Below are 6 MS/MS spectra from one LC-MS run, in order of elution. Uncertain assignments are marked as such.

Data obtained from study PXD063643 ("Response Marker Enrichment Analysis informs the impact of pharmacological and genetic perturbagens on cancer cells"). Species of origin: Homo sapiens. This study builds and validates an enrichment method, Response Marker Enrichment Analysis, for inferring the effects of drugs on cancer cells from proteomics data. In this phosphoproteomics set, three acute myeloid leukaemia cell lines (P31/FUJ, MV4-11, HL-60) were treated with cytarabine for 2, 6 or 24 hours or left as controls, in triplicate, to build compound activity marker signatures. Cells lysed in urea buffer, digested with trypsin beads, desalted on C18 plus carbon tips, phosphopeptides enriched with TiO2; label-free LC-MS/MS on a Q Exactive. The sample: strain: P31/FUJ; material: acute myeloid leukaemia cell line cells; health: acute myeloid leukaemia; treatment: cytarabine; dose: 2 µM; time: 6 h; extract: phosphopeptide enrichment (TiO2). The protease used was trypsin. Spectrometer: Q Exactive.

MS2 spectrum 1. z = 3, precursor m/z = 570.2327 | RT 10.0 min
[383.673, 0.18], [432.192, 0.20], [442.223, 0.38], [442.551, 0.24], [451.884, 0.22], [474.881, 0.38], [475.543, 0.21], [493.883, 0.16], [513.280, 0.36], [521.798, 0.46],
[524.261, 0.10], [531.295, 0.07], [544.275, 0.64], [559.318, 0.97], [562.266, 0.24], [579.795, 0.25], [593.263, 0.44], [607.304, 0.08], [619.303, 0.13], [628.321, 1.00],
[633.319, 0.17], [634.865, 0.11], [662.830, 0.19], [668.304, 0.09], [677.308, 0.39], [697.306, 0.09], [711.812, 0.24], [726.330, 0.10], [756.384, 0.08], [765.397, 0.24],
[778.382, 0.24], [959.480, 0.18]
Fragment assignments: 559.318: y5; 726.330: y6; 432.192: y7^2+; 593.263: y10^2+; 677.308: y12^2+; 765.397: y7-H3PO4; 544.275: y10-H3PO4^2+; 579.795: y11-H3PO4^2+; 628.321: y12-H3PO4^2+; 668.304: y12-H2O^2+; 711.812: y13-H3PO4^2+
Peptide call: STS[Phospho]PAGQHHS[Phospho]PISSR, probable, 90% or S[Phospho]TSPAGQHHS[Phospho]PISSR, outside chance, 5%
Modifications: phosphorylation on S3 and phosphorylation on S10
Calculated mass: 1707.6767 Da
Precursor mass error: -0.3 ppm
Explained intensity: 52%
Cleavages seen: 5 of 14
Species: Homo sapiens
Measured neutral mass: 1707.676 Da

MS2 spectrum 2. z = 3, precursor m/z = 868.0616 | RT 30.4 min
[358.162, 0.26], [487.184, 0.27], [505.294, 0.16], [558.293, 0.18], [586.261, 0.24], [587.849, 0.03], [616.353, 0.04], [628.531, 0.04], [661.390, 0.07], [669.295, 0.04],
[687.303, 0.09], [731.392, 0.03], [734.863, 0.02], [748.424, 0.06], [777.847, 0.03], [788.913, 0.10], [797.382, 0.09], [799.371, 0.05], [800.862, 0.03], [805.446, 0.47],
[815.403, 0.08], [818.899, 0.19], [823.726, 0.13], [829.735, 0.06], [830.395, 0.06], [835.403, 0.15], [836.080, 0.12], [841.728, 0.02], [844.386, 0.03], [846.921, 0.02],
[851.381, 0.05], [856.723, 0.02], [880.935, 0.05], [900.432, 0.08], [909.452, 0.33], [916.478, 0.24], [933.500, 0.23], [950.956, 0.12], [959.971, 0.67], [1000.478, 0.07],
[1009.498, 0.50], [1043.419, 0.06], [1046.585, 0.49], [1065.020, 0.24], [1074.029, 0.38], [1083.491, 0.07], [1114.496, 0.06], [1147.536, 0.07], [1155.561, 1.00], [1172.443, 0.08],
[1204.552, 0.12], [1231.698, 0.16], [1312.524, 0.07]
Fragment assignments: 505.294: y5; 661.390: y7; 748.424: y8; 805.446: y9; 933.500: y10; 1046.585: y11; 587.849: y12^2+; 1231.698: y13; 616.353: y13^2+; 731.392: y15^2+; 788.913: y16^2+; 1204.552: y23^2+; 586.261: b5; 687.303: b6; 916.478: y10-NH3; 880.935: y18-H3PO4^2+; 909.452: y19-H3PO4^2+; 959.971: y20-H3PO4^2+; 1009.498: y21-H3PO4^2+; 1074.029: y22-H3PO4^2+; 1114.496: y22-NH3^2+; 1155.561: y23-H3PO4^2+; 669.295: b6-H2O; 1043.419: b10-H3PO4; 1172.443: b11-H3PO4; 835.403: prec-H3PO4^3+
Peptide call: GHYEVTGS[Phospho]DDETGKLQGSGVSLASK, secure, 98%
Modifications: phosphorylation on S8
Calculated mass: 2601.1596 Da
Precursor mass error: +1.3 ppm
Explained intensity: 70%
Cleavages seen: 13 of 24
Species: Homo sapiens
Measured neutral mass: 2601.163 Da

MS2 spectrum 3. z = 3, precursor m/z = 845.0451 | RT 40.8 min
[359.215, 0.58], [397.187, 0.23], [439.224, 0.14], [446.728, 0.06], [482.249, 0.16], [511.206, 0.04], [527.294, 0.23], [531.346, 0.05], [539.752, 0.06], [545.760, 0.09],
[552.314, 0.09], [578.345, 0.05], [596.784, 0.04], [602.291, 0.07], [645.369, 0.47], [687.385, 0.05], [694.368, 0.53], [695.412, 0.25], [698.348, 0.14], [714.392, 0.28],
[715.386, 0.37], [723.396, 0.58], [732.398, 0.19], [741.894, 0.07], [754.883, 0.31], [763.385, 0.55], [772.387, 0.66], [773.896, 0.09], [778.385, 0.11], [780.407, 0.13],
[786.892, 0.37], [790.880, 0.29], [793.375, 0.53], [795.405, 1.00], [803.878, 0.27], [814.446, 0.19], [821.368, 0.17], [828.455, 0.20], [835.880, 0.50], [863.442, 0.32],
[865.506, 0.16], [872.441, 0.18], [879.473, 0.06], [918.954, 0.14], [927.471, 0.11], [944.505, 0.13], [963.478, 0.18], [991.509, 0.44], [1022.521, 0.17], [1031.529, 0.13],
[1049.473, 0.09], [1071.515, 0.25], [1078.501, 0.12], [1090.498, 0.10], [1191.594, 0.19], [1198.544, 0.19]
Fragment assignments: 793.375: y6; 397.187: y6^2+; 446.728: y7^2+; 963.478: y8; 482.249: y8^2+; 1078.501: y9; 539.752: y9^2+; 1191.594: y10; 694.368: y12^2+; 821.368: y14^2+; 865.506: y8-H3PO4; 645.369: y12-H3PO4^2+; 772.387: y14-H3PO4^2+; 872.441: y16-H3PO4^2+
Peptide call: AGM[Oxidation]SSNQSISS[Phospho]PVLDAVPRT[Phospho]PSR, uncertain, 50% or AGM[Oxidation]SSNQSISS[Phospho]PVLDAVPRTPS[Phospho]R, outside chance, 20% or AGM[Oxidation]SSNQSIS[Phospho]SPVLDAVPRT[Phospho]PSR, outside chance, 10% or another sequence or form, outside chance, 20%
Species: Homo sapiens
Measured neutral mass: 2532.113 Da

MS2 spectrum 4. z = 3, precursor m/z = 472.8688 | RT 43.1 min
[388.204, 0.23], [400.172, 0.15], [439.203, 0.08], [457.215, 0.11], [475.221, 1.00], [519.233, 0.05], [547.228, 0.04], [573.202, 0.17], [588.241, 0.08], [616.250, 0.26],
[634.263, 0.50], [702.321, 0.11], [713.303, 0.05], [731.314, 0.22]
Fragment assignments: 573.202: y5; 519.233: b4; 634.263: b5; 731.314: b6; 475.221: y5-H3PO4; 616.250: b5-H2O; 713.303: b6-H2O; 457.215: b8-H2O^2+; 547.228: internal-FHFD
Peptide call: SFHFDPLSSGS[Phospho]R, outside chance, 35% or SFHFDPLSS[Phospho]GSR, outside chance, 25% or SFHFDPLS[Phospho]SGSR, outside chance, 25%
Species: Homo sapiens
Measured neutral mass: 1415.585 Da

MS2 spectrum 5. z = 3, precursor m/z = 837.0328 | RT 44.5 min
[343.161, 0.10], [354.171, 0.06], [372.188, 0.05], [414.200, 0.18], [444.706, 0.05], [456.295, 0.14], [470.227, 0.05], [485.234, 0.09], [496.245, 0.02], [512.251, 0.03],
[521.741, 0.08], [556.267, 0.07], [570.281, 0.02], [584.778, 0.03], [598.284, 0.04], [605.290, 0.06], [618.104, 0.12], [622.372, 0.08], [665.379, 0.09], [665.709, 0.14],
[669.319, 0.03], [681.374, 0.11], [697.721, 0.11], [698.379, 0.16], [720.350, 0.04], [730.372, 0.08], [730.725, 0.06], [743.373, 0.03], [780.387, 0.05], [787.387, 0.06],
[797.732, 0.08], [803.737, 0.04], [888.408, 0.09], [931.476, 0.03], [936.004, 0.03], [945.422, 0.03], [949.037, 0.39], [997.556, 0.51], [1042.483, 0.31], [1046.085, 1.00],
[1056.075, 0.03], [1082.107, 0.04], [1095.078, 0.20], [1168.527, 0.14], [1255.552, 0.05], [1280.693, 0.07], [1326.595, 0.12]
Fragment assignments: 605.290: y7; 888.408: y10; 444.706: y10^2+; 945.422: y11; 1042.483: y12; 521.741: y12^2+; 343.161: b4; 414.200: b5; 485.234: b6; 556.267: b7; 372.188: y4-H2O; 1168.527: y14-H3PO4; 1255.552: y15-H3PO4; 1326.595: y16-H3PO4
Peptide call: [Acetyl]-AASAAAASAAAASAASGS[Phospho]PGPGEGSAGGEK, favoured, 75% or [Acetyl]-AASAAAASAAAASAAS[Phospho]GSPGPGEGSAGGEK, outside chance, 10% or another sequence or form, outside chance, 15%
Species: Homo sapiens
Measured neutral mass: 2508.077 Da

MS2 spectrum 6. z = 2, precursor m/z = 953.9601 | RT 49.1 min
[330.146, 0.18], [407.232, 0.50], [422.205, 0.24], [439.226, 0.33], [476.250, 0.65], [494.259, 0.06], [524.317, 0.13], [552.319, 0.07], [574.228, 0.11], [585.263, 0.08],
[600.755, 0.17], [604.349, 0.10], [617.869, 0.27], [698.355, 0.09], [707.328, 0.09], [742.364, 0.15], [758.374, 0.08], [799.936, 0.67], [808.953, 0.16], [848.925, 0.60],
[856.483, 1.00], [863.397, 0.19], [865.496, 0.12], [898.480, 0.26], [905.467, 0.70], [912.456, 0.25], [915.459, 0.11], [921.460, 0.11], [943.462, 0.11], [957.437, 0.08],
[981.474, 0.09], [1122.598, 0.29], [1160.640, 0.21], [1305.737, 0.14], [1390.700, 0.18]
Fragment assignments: 407.232: y3; 574.228: y4; 912.456: y7; 439.226: b5; 552.319: b6; 476.250: y4-H3PO4; 604.349: y5-H3PO4; 981.474: y8-H3PO4; 422.205: b5-NH3; 698.355: b7-NH3; 524.317: a6
Peptide call: IPGGNIYIS[Phospho]PLKS[Phospho]PYK, probable, 85% or another sequence or form, outside chance, 15%
Modifications: phosphorylation on S9 and phosphorylation on S13
Calculated mass: 1905.9043 Da
Precursor mass error: +0.7 ppm
Explained intensity: 30%
Cleavages seen: 5 of 15
Species: Homo sapiens
Measured neutral mass: 1905.906 Da